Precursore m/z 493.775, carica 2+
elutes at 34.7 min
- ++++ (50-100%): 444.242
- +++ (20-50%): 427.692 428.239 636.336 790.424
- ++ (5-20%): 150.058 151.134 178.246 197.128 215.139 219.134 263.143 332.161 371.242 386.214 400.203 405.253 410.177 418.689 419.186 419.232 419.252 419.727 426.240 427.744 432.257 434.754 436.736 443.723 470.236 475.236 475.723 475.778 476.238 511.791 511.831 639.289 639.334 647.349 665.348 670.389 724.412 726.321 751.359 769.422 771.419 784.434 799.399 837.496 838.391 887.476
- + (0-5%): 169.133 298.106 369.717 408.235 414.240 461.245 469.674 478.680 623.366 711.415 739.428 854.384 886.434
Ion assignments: y(1) = 150.058 | a(2) = 169.133 | b(2) = 197.128 | y(2) = 263.143 | b(8)^2+ = 419.252 | y(8)^2+ = 444.242 | b(6) = 623.366 | b(7) = 724.412 | y(7) = 790.424 | b(8) = 837.496 | y(8) = 887.476
Likeliest peptide: VPGNRVTIM
Probability: 98%
Molecular formula: C42H75N13O12S
Calculated monoisotopic mass: 985.5379 Da
Protein match: DNA replication licensing factor MCM5 (MCM5, P33992)
Protein positions: 258-266
Precursor neutral mass: 985.535 Da

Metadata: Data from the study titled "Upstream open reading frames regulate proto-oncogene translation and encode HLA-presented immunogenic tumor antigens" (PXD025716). Species of origin: Homo sapiens. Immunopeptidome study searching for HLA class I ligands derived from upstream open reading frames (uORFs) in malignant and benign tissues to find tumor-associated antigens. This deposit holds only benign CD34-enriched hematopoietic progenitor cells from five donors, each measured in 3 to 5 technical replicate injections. Recorded for this sample: material: CD34-enriched hematopoietic progenitor cells from mobilized blood; clinical group: benign (no hematological malignancy); extract: HLA class I peptides (W6/32 immunoaffinity); method: nano-LC-MS/MS, Orbitrap Fusion Lumos, CID, positive. The samples were not digested with a protease. Fragmented using CID.